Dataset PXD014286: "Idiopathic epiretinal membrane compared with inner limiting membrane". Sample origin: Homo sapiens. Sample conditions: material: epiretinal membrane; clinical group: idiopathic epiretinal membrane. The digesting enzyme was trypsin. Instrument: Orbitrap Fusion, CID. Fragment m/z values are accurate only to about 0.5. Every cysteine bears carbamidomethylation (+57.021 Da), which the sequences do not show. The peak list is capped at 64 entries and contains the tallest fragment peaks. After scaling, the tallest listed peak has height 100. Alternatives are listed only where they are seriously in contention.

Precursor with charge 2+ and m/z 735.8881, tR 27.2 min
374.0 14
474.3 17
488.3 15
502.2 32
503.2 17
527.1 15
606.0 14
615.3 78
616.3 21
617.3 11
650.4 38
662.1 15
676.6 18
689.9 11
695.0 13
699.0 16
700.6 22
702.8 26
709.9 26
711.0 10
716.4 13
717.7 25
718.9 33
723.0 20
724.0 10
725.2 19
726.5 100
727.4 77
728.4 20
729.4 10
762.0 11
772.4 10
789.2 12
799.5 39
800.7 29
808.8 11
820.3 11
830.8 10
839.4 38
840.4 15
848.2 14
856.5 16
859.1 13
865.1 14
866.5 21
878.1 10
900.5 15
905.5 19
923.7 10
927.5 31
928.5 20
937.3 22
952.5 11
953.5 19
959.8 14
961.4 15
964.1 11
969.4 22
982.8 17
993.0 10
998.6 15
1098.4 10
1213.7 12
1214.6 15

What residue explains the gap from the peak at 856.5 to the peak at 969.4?
The spacing comes out at 112.9. That corresponds to leucine or isoleucine (L/I), residue mass 113.1.

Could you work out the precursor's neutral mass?
1469.762 Da, found by subtracting 1.00728 from the m/z and multiplying the difference by 2.

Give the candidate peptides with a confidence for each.
QESQAQAILQQAR
Match probability: 99%
Competing matches: none in contention

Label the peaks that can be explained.
| m/z | ion |
|---|---|
| 726.5 | parent-H2O^2+ |
| 615.3 | y5 |
| 799.5 | y7 |
| 502.2 | y4 |
| 927.5 | y8 |
| 969.4 | b9 |
| 616.3 | y5 iso1 |
| 728.4 | y6 |
| 928.5 | y8 iso1 |
| 856.5 | b8 |
| 527.1 | b5-NH3 |
| 998.6 | y9 |
| 374.0 | y3 |
| 1213.7 | y11 |
| 729.4 | y6 iso1 |

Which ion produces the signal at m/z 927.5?
The peak at m/z 927.5 is assigned to y8, which represents the last 8 residues (QAILQQAR), charge 1+.

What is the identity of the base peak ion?
The annotation at m/z 726.5 is parent-H2O^2+, which stands for the whole peptide after loss of water.